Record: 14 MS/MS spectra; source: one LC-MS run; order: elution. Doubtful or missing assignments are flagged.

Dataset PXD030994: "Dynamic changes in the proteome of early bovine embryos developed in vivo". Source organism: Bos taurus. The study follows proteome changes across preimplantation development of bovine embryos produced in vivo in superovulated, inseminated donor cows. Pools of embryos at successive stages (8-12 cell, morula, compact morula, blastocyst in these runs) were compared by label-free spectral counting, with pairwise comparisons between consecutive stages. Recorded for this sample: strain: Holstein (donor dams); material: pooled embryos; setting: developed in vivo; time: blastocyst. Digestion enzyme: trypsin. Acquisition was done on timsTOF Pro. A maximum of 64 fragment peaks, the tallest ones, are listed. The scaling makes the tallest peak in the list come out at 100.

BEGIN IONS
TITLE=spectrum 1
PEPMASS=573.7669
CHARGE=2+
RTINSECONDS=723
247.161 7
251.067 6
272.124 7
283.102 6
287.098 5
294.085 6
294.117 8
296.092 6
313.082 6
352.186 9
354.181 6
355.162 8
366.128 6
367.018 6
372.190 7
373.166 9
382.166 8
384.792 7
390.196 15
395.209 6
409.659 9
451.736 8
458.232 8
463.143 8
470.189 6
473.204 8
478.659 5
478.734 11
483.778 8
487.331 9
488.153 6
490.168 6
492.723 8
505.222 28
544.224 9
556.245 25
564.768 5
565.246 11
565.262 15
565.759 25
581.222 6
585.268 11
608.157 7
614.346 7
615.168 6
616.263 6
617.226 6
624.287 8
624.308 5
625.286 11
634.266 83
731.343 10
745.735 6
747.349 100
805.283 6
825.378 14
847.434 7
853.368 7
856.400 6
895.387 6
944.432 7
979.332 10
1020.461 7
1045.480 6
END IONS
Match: QGDVLEDNEK - 90%
Formula: C46H75N13O21; Source protein: AP-3 complex subunit beta-1 (AP3B1, Q32PG1); Residues: 262-271
Interpreted peaks: 390.196 (y3 +NEK); 505.222 (y4 +D); 634.266 (y5 +E); 747.349 (y6 +L); 372.190 (y3-18); 373.166 (y3-17); 616.263 (y5-18); 944.432 (y8-17); 283.102 (b3-18); 382.166 (b4-18); 624.308 (b6-18); 625.286 (b6-17); 853.368 (b8-18); 564.768 (parent-18(2+)); 565.246 (parent-17(2+)); 272.124 (internal GDV)

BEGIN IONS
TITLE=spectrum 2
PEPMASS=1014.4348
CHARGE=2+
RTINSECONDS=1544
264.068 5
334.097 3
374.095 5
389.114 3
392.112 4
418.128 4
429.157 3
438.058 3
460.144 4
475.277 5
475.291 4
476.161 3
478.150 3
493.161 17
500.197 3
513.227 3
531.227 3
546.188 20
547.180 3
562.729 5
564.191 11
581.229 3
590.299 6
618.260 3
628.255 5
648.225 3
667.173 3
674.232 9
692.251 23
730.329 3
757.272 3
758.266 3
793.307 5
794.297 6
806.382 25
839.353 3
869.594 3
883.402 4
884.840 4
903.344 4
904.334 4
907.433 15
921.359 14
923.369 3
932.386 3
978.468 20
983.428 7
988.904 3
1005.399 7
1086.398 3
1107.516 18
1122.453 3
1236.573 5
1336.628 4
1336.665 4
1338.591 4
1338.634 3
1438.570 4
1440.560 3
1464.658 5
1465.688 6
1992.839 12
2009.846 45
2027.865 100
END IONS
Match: DM[Oxidation]ETAQTQEATSEDSQLK - 99%
Formula: C79H130N22O38S; Source protein: Microtubule-associated protein 4 (MAP4, P36225); Residues: 540-557
Interpreted peaks: 475.291 (y4); 806.382 (y7 +SED); 907.433 (y8 +T); 978.468 (y9 +A); 1107.516 (y10 +E); 1336.628 (y12 +TQ); 1464.658 (y13 +Q); 883.402 (y16(2+) +ETA); 392.112 (b3 +DM[Oxidation]E); 493.161 (b4 +T); 564.191 (b5 +A); 692.251 (b6 +Q); 793.307 (b7 +T); 921.359 (b8 +Q); 1438.570 (b13); 374.095 (b3-18); 429.157 (b4-64); 500.197 (b5-64); 546.188 (b5-18); 628.255 (b6-64); 674.232 (b6-18); 903.344 (b8-18); 904.334 (b8-17); 2027.865 (parent)

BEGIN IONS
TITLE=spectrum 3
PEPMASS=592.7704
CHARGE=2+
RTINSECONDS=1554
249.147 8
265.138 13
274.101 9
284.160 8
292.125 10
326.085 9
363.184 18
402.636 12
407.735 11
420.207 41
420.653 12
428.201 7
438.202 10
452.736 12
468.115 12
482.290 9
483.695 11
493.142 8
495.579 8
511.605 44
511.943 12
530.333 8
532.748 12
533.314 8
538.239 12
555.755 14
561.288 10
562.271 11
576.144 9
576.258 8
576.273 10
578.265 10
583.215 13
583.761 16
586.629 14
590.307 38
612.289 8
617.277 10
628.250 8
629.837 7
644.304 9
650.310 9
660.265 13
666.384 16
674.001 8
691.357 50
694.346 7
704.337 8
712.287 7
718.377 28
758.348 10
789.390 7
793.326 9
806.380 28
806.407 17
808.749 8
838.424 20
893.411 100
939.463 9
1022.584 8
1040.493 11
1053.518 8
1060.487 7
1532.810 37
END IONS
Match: GSFSDTGLGDTK - 99%
Formula: C49H77N13O21; Source protein: Thyroid hormone receptor associated protein 3 (THRAP3, A0A3Q1NI32); Residues: 377-388
Interpreted peaks: 363.184 (y3 +DTK); 420.207 (y4 +G); 590.307 (y6 +GL); 691.357 (y7 +T); 806.380 (y8 +D); 893.411 (y9 +S); 1040.493 (y10 +F); 292.125 (b3 +GSF); 438.202 (y9-18(2+)); 555.755 (y11-17(2+)); 583.761 (parent-18(2+)); 274.101 (internal DTG)

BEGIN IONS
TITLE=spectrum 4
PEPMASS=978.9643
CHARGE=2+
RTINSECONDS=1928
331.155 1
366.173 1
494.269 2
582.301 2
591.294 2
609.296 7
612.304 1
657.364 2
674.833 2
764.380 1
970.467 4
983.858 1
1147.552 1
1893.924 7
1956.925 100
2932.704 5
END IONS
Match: DHIKDPSLEEM[Oxidation]TEAAVR - 60%; else something else - 40%
Interpreted peaks: 674.833 (y12(2+)); 366.173 (b3 +DHI); 494.269 (b4 +K); 609.296 (b5 +D); 1147.552 (y10-17); 591.294 (b5-18); 970.467 (parent-17(2+)); 1956.925 (parent)

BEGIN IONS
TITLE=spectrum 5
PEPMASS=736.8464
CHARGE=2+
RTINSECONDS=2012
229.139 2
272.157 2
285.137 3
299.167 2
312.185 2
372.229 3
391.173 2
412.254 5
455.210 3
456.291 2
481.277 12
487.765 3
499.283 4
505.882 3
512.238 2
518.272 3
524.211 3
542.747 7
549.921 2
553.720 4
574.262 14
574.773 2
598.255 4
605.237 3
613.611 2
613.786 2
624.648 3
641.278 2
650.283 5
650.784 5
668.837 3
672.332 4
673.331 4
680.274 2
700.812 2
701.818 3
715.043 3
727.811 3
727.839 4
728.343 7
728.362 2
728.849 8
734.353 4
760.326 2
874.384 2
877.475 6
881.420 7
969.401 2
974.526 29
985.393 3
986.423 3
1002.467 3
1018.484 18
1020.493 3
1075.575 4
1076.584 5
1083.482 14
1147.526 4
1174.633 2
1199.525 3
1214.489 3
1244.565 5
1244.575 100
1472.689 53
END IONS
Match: EVPEHFSEEELK - 99%
Formula: C65H97N15O24; Source protein: tRNA methyltransferase 10 homolog C (TRMT10C, Q2KI45); Residues: 109-120
Interpreted peaks: 518.272 (y4); 734.353 (y6 +SE); 881.420 (y7 +F); 1018.484 (y8 +H); 1147.526 (y9 +E); 574.262 (y9(2+)); 1244.575 (y10 +P); 672.332 (y11(2+) +V); 455.210 (b4); 613.786 (y10-18(2+)); 598.255 (b10-18(2+)); 727.839 (parent-18(2+)); 728.343 (parent-17(2+)); 1472.689 (parent); 728.849 (parent-17(2+)+i)

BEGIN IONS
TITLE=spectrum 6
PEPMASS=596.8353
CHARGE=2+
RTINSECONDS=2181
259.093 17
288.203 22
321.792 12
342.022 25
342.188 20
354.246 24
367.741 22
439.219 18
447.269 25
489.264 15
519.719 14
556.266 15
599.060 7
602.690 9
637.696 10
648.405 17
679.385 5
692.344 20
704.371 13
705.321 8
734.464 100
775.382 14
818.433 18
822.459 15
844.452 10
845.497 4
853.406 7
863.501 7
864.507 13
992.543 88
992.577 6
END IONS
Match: TVEEPLVHLR - 99%
Formula: C53H89N15O16; Source protein: COMM domain-containing protein 4 (COMMD4, Q5E9V6); Residues: 149-158
Interpreted peaks: 288.203 (y2 +LR); 734.464 (y6); 367.741 (y6(2+)); 863.501 (y7 +E); 992.543 (y8 +E); 556.266 (b5); 845.497 (y7-18); 259.093 (internal EE); 447.269 (internal PLVH)

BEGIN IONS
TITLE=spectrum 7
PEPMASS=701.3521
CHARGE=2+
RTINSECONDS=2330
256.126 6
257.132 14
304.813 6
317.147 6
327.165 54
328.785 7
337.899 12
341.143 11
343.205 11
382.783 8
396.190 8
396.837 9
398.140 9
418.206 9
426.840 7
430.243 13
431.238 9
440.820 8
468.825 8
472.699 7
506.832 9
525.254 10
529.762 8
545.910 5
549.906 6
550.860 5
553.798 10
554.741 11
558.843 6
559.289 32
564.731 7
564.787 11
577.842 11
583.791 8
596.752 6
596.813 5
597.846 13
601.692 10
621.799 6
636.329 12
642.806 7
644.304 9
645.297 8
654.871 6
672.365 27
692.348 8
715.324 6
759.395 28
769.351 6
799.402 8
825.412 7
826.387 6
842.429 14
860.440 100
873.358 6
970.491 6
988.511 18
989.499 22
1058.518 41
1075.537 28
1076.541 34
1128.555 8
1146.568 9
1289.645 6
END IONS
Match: [Acetyl]-AAAASQTSLESAPR - 99%
Formula: C57H96N18O23; Source protein: Queuine tRNA-ribosyltransferase catalytic subunit 1 (QTRT1, F1MCU6); Residues: 2-15
Interpreted peaks: 343.205 (y3 +APR); 430.243 (y4 +S); 559.289 (y5 +E); 672.365 (y6 +L); 759.395 (y7 +S); 860.440 (y8 +T); 988.511 (y9 +Q); 1075.537 (y10 +S); 1146.568 (y11 +A); 256.126 (b3 +[Acetyl]-AAA); 327.165 (b4 +A); 842.429 (y8-18); 970.491 (y9-18); 1058.518 (y10-17); 529.762 (y10-17(2+)); 1128.555 (y11-18); 564.787 (y11-18(2+)); 396.190 (b5-18); 825.412 (b9-18); 826.387 (b9-17); 692.348 (parent-18(2+)); 317.147 (internal SQT); 1076.541 (y10+i)

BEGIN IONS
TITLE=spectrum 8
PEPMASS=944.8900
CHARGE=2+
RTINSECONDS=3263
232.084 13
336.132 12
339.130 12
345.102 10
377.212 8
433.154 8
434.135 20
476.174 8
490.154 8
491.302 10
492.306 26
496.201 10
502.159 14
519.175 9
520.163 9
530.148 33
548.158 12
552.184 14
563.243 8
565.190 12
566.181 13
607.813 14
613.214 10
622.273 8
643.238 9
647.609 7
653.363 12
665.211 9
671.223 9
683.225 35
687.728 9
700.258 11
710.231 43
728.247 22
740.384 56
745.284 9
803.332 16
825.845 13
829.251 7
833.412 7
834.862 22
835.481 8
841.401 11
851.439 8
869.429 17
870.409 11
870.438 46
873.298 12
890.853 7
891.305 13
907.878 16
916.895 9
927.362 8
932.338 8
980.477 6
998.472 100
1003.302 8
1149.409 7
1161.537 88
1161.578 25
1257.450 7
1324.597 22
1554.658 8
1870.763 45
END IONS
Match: GYNDDYYEESYLTTR - 99%
Formula: C83H113N19O32; Source protein: EMD protein (EMD, Q3SX08); Residues: 90-104
Interpreted peaks: 377.212 (y3 +TTR); 653.363 (y5 +YL); 740.384 (y6 +S); 869.429 (y7 +E); 998.472 (y8 +E); 1161.537 (y9 +Y); 1324.597 (y10 +Y); 1554.658 (y12 +DD); 834.862 (y13(2+) +N); 565.190 (b5); 728.247 (b6 +Y); 891.305 (b7 +Y); 1149.409 (b9 +EE); 851.439 (y7-18); 980.477 (y8-18); 825.845 (y13-18(2+)); 907.878 (y14-17(2+)); 548.158 (b5-17); 710.231 (b6-18); 873.298 (b7-18); 700.258 (a6); 345.102 (internal NDD)

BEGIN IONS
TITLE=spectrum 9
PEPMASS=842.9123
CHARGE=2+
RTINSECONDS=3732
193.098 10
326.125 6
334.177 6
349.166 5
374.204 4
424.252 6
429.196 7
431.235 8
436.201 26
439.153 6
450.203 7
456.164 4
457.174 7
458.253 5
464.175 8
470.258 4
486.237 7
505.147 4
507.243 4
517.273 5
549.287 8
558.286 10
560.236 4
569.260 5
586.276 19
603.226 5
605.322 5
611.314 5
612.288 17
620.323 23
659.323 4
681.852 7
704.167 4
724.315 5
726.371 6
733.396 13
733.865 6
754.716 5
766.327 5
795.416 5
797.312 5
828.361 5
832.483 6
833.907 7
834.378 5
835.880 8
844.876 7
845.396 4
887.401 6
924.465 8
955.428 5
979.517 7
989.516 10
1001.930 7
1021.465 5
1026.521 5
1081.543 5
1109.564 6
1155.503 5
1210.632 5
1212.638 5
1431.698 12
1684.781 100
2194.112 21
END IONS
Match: GYIDQEM[Oxidation]VLALSDSK - 90%
Formula: C72H117N17O27S; Source protein: Epiplakin 1 (EPPK1, A0A3Q1LMV9); Residues: 1067-1081
Interpreted peaks: 349.166 (y3 +DSK); 436.201 (y4 +S); 549.287 (y5 +L); 620.323 (y6 +A); 733.396 (y7 +L); 832.483 (y8 +V); 979.517 (y9 +M[Oxidation]); 334.177 (b3 +GYI); 560.236 (b5-17); 193.098 (a2); 833.907 (parent-18(2+)); 431.235 (internal M[Oxidation]VLA)

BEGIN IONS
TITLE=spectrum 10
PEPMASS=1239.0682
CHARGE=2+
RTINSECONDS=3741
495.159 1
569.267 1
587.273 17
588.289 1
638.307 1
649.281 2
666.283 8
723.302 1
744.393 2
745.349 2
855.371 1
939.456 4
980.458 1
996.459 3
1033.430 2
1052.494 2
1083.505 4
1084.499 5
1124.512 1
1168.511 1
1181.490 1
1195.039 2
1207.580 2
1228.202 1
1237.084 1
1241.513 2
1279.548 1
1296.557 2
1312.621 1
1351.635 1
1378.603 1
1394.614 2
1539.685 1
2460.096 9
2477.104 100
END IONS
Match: NVM[Oxidation]SAFGLTDDQVSGPPSAPAEDR - 90%
Formula: C103H161N29O40S; Source protein: Trafficking from ER to golgi regulator (TFG, A0A3Q1LKM6); Residues: 181-204
Interpreted peaks: 587.273 (y5); 745.349 (y7 +SA); 939.456 (y9 +PP); 996.459 (y10 +G); 1083.505 (y11 +S); 666.283 (b6); 723.302 (b7 +G); 1394.614 (b13); 569.267 (y5-18); 2477.104 (parent)

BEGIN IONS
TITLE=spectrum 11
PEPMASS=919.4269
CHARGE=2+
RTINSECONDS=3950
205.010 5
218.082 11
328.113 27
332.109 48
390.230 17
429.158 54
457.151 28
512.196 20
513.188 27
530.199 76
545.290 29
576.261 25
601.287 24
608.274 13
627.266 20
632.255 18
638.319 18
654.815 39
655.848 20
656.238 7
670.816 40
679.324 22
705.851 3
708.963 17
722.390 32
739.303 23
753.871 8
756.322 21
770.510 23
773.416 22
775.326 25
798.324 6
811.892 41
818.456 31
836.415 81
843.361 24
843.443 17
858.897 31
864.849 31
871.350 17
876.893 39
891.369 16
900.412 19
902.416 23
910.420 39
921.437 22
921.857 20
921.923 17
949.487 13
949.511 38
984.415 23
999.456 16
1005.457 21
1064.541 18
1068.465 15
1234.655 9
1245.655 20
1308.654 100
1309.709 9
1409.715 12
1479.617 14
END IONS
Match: TDDPTPFDIQAEM[Oxidation]TLK - 90%
Formula: C79H124N18O30S; Source protein: Carbonyl reductase (NADPH) (CBR3, Q0VC97); Residues: 97-112
Interpreted peaks: 836.415 (y7); 949.511 (y8 +I); 1064.541 (y9 +D); 1308.654 (y11 +PF); 1409.715 (y12 +T); 753.871 (y13(2+) +P); 332.109 (b3 +TDD); 429.158 (b4 +P); 530.199 (b5 +T); 627.266 (b6 +P); 512.196 (b5-18); 756.322 (b7-18); 871.350 (b8-18); 984.415 (b9-18); 910.420 (parent-18(2+)); 328.113 (internal DDP)

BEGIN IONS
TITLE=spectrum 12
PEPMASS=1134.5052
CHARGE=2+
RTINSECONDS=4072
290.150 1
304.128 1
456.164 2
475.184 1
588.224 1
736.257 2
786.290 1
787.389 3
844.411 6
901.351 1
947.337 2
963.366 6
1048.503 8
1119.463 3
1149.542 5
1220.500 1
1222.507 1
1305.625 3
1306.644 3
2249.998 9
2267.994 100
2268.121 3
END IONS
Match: SGDDVNM[Oxidation]DIGVTGFGPESAIDR - 90%
Formula: C93H146N26O38S; Source protein: Low-density lipoprotein receptor-related protein 2 (LRP2, F1N6H1); Residues: 4476-4497
Interpreted peaks: 290.150 (y2 +DR); 787.389 (y7); 844.411 (y8 +G); 1048.503 (y10 +GF); 1149.542 (y11 +T); 1305.625 (y13 +GV); 588.224 (b6); 963.366 (b9 +M[Oxidation]DI); 1119.463 (b11 +GV); 1220.500 (b12 +T); 456.164 (b5-18); 786.290 (b8-64); 2267.994 (parent)

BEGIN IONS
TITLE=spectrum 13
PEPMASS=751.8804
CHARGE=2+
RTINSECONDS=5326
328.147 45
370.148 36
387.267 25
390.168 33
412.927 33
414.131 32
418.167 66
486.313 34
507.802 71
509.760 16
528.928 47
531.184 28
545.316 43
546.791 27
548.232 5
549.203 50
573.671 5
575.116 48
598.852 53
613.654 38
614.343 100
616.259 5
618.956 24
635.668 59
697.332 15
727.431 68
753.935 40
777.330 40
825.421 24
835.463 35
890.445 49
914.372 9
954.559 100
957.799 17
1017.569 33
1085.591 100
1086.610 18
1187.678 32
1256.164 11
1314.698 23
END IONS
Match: [Acetyl]-M[Oxidation]EVMNLIEQPIK - 90%
Formula: C65H111N15O21S2; Source protein: Junction plakoglobin (JUP, Q8SPJ1); Residues: 1-12
Interpreted peaks: 614.343 (y5); 727.431 (y6 +I); 954.559 (y8 +NL); 1085.591 (y9 +M); 418.167 (b3 +[Acetyl]-M[Oxidation]EV); 549.203 (b4 +M); 531.184 (b4-18); 390.168 (a3)

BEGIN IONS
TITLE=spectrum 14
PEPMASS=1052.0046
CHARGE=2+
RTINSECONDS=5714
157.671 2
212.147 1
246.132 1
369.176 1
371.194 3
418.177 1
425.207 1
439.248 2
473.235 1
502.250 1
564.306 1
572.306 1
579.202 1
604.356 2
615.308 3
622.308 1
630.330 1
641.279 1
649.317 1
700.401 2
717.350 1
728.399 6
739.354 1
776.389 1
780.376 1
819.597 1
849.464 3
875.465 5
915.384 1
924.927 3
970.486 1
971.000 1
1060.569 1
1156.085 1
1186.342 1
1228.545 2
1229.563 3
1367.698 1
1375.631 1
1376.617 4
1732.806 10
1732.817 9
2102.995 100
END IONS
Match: VGVDPFLFSINSWESYDK - 90%
Formula: C99H139N21O30; Source protein: Xaa-Pro aminopeptidase 2 (XPNPEP2, E1B735); Residues: 153-170
Interpreted peaks: 425.207 (y3 +YDK); 641.279 (y5 +ES); 1228.545 (y10); 1375.631 (y11 +F); 1732.817 (y14 +PFL); 371.194 (b4); 615.308 (b6 +PF); 728.399 (b7 +L); 875.465 (b8 +F); 700.401 (a7)